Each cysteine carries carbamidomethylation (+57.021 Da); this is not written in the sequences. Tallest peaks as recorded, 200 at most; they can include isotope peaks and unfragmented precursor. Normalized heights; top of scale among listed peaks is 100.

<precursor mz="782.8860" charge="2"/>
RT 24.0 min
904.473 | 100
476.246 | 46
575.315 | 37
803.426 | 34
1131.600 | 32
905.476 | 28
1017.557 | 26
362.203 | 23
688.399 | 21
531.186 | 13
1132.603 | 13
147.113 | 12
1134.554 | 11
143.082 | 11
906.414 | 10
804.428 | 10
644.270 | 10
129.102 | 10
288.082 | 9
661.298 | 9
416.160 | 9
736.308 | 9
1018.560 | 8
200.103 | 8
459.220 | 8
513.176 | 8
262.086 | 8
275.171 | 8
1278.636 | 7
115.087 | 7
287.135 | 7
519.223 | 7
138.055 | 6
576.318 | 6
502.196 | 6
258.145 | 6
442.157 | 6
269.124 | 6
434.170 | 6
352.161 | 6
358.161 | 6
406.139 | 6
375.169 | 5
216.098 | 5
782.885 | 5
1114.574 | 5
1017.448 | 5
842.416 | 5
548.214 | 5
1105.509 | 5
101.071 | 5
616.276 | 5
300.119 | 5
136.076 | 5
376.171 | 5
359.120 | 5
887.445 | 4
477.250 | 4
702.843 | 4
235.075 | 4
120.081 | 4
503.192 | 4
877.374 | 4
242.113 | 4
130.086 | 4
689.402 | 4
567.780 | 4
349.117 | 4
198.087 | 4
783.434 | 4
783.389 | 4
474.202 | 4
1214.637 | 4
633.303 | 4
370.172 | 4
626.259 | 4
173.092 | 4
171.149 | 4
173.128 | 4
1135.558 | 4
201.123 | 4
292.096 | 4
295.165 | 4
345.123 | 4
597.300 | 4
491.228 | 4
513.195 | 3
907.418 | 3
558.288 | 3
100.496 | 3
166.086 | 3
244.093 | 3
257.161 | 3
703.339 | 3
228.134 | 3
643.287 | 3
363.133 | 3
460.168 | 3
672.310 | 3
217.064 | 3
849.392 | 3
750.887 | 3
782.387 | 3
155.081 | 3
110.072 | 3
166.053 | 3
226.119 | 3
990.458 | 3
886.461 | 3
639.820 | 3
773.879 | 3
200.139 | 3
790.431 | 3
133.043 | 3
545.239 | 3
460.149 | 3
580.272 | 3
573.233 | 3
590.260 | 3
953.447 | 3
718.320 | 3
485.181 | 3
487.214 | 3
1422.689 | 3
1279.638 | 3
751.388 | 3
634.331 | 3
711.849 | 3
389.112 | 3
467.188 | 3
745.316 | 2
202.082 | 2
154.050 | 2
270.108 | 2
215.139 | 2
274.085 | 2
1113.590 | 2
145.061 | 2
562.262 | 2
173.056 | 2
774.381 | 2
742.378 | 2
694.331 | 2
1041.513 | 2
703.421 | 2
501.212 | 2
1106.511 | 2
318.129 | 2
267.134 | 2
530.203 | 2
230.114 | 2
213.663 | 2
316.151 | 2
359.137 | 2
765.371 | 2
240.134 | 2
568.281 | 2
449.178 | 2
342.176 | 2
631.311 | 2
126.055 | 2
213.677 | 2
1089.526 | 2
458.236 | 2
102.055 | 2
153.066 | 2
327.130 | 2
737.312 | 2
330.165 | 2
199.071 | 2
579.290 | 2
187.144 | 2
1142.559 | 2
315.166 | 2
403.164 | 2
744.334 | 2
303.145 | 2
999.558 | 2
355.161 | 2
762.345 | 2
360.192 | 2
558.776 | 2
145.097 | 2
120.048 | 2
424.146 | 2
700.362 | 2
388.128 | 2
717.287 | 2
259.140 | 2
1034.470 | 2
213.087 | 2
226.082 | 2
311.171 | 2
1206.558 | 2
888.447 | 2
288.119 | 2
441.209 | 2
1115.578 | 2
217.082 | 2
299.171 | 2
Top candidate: AAGSM(ox)NLTDIVNSQK
Certainty: high
Alternatives: none
Modifications: oxidation on M5
Formula: C63H109N19O25S
Explained intensity: 66%
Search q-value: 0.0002
Source protein: NADH-quinone oxidoreductase subunit H (nuoH, Q5ZRU5)
Residues: 167-181
Peak assignments: y1 at 147.113 | y2 at 275.171 | y3 at 362.203 | y4 at 476.246 | y5 at 575.315 | y6 at 688.399 | y7 at 803.426 | y8 at 904.473 | y9 at 1017.557 | y10 at 1131.600 | y11 at 1278.636 | y11^2+ at 639.820 | y13 at 1422.689 | y13^2+ at 711.849 | b2 at 143.082 | b3 at 200.103 | b4 at 287.135 | b5 at 434.170 | b6 at 548.214 | b7 at 661.298 | b8 at 762.345 | b9 at 877.374 | b10 at 990.458 | b11 at 1089.526 | y1-H2O at 129.102 | y1-NH3 at 130.086 | y2-H2O at 257.161 | y2-NH3 at 258.145 | y4-H2O at 458.236 | y4-NH3 at 459.220 | y5-NH3 at 558.288 | y8-H2O at 886.461 | y8-NH3 at 887.445 | y10-H2O at 1113.590 | y10-NH3 at 1114.574 | y11-CH4SO at 1214.637 | y11-NH3^2+ at 631.311 | y13-H2O^2+ at 702.843 | b4-H2O at 269.124 | b5-CH4SO at 370.172 | b5-H2O at 416.160 | b6-H2O at 530.203 | b6-NH3 at 531.186 | b7-CH4SO at 597.300 | b7-H2O at 643.287 | b7-NH3 at 644.270 | b8-H2O at 744.334 | b8-NH3 at 745.316 | a2 at 115.087 | a4 at 259.140 | a7 at 633.303 | parent-CH4SO^2+ at 750.887 | parent-H2O^2+ at 773.879 | parent^2+ at 782.885 | GS internal at 145.061 | LT-CO internal at 187.144 | SQ-H2O internal at 198.087 | TD-H2O internal at 199.071 | NL-CO internal at 200.139 | NS internal at 202.082 | LT internal at 215.139 | SQ internal at 216.098 | SM(ox)-H2O internal at 217.064 | TD internal at 217.082 | NL internal at 228.134 | SM(ox) internal at 235.075 | M(ox)N internal at 262.086 | GSM(ox)-H2O internal at 274.085 | GSM(ox) internal at 292.096 | LTD internal at 330.165 | SM(ox)N internal at 349.117 | AGSM(ox) internal at 363.133 | M(ox)NL internal at 375.169 | GSM(ox)N internal at 406.139 | immonium Q at 101.071 | y4 13C at 477.250 | y5 13C at 576.318 | y6 13C at 689.402 | y13-H2O^2+ 13C at 703.339 | parent-CH4SO^2+ 13C at 751.388 | parent-H2O^2+ 13C at 774.381 | parent^2+ 13C at 783.389 | y7 13C at 804.428 | y8-NH3 13C at 888.447 | y8 13C at 905.476 | y9 13C at 1018.560 | y10-NH3 13C at 1115.578 | y10 13C at 1132.603 | y11 13C at 1279.638

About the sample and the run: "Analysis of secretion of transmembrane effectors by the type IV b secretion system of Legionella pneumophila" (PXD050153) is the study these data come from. In terms of species, the sample is from Legionella pneumophila. Peptides were generated by digestion with trypsin. MS instrument: Q Exactive | fragmentation: HCD.